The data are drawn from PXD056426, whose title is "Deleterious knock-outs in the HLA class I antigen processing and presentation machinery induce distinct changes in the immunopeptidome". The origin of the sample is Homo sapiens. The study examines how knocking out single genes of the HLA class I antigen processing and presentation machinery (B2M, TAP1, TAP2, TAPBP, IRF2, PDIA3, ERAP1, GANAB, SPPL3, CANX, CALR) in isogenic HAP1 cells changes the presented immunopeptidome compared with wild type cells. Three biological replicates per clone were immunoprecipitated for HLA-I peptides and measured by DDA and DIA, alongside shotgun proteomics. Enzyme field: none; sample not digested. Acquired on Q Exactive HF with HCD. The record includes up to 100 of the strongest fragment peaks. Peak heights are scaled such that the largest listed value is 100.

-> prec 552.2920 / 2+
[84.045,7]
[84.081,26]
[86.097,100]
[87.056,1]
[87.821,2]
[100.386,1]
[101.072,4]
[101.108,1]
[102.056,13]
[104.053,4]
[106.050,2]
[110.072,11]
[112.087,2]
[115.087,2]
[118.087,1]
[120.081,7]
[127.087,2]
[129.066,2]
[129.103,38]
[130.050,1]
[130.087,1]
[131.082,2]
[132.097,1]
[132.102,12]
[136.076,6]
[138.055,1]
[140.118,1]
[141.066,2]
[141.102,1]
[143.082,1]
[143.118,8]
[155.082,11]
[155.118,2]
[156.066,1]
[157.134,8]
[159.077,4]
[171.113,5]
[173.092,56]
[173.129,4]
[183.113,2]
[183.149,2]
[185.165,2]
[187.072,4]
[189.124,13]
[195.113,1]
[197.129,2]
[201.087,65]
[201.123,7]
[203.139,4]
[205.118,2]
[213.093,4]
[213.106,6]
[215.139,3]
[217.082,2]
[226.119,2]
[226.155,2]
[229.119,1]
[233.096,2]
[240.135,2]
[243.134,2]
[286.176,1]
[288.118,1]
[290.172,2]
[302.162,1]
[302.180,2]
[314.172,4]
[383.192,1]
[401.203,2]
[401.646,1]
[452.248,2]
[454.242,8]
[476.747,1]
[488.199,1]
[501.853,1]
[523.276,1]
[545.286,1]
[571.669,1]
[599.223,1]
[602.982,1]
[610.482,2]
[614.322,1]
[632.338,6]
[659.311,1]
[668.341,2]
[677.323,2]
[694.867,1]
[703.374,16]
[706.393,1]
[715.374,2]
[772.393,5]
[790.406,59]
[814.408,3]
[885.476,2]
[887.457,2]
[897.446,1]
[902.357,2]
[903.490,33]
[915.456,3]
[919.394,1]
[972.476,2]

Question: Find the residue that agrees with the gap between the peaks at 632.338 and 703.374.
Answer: Peak-to-peak difference 71.036; matches alanine (A), residue mass 71.037.

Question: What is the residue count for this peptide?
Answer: Peptide length = 11 residues.

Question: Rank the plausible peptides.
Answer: AEISAREGTGL (confidence 0.99)

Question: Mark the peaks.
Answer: Imm-E-H2O = 84.045; Imm-L/I = 86.097; Imm-E = 102.056; Imm-R-NH3 = 112.087; int SA-CO = 131.082; y1 = 132.102; int SA-H2O = 141.066; int SA = 159.077; y2-H2O = 171.113; a2 = 173.092; int IS-CO = 173.129; int IS-H2O = 183.113; int EG = 187.072; y2 = 189.124; b2 = 201.087; int IS = 201.123; int EI-CO = 215.139; int EI = 243.134; a3 = 286.176; int EGT = 288.118; y3 = 290.172; b3 = 314.172; b4-H2O = 383.192; b4 = 401.203; y9(2+) = 452.248; y6-H2O = 614.322; y6 = 632.338; y7 = 703.374; y8-H2O = 772.393; y8 = 790.406; b8 = 814.408; y9-H2O = 885.476; a9 = 887.457; b9-H2O = 897.446; y9 = 903.490; b9 = 915.456; b10 = 972.476

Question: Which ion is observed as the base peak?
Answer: The peak at m/z 86.097 comes from Imm-L/I, that is, the immonium ion of leucine or isoleucine.